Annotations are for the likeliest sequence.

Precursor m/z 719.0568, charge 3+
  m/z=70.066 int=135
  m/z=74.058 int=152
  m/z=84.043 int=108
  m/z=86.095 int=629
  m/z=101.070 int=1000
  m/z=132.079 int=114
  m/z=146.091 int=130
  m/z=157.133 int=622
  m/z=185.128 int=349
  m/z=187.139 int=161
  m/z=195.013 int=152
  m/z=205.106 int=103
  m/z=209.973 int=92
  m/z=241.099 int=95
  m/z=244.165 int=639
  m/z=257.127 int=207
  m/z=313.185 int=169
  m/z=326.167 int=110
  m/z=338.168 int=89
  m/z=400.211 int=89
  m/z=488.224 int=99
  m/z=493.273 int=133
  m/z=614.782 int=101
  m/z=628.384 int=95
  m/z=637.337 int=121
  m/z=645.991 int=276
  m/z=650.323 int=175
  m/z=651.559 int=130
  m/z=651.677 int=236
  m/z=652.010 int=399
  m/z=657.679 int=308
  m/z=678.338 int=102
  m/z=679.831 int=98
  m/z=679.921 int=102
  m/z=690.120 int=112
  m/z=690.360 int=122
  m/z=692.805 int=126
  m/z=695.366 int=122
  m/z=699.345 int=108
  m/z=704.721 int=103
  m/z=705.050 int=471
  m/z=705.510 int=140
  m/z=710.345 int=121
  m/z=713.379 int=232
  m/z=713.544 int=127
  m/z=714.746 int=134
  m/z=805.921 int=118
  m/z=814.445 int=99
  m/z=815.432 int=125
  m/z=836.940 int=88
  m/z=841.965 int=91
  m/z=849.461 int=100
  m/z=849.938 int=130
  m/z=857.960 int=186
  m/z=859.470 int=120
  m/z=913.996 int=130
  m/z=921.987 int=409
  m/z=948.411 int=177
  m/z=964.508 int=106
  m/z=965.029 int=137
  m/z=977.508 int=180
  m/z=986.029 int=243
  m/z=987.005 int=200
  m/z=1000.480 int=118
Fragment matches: 244.165 y_2 +PK; 493.273 y_9(2+); 814.445 y_14(2+); 857.960 y_15(2+) +S; 921.987 y_16(2+) +Q; 986.029 y_17(2+) +Q; 657.679 y_17(3+); 185.128 b_2 +AL; 313.185 b_3 +Q; 805.921 y_14-NH3(2+); 849.461 y_15-NH3(2+); 977.508 y_17-NH3(2+); 157.133 a_2; 713.379 p-NH3(3+); 70.066 P immonium; 84.043 E-H2O immonium; 86.095 L/I immonium; 101.070 Q immonium
First choice: ALQQSTLK(+43.01)AWAGKEENIPK
Reliability: 0.15
Also possible: ALQQSTLKAWAGKEENIPK(+43.01), probability 0.10; ALQQSTLKAWAGK(+43.01)EENIPK, probability 0.10

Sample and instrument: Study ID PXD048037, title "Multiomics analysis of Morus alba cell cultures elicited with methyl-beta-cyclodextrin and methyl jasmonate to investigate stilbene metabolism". Taxonomy: Morus alba. Experimental condition: material: suspension culture cells; extract: total protein, phenol extraction, tryptic digest. The proteins underwent trypsin digestion. The spectra come from 6550 iFunnel Q-TOF LC/MS, and fragmentation was by CID.